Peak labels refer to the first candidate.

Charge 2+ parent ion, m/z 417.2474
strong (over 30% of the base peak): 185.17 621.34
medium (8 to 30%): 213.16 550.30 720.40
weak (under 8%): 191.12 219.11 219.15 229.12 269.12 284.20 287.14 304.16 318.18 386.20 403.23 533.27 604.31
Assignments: 304.16 -> y2 +ER, 403.23 -> y3 +V, 550.30 -> y4 +F, 621.34 -> y5 +A, 720.40 -> y6 +V, 213.16 -> b2 +LV, 284.20 -> b3 +A, 287.14 -> y2-NH3, 386.20 -> y3-NH3, 533.27 -> y4-NH3, 604.31 -> y5-NH3, 185.17 -> a2, 191.12 -> internal AF-CO, 219.11 -> internal AF, 229.12 -> internal VE, 318.18 -> internal VAF
Best match: LVAFVER
Confidence: very high
Modifications: none | Error: -0.5 ppm | Protein match: ATP synthase-like protein (CTHT_0058350, G0SCT4) | Protein positions: 91-97 | Measured neutral mass: 832.480 Da

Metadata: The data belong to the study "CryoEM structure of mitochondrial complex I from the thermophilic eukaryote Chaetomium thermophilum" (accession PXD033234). The biological material was derived from Thermochaetoides thermophila. The protease used was trypsin. Peptides were fragmented with HCD and the spectra were recorded on Orbitrap Fusion Lumos.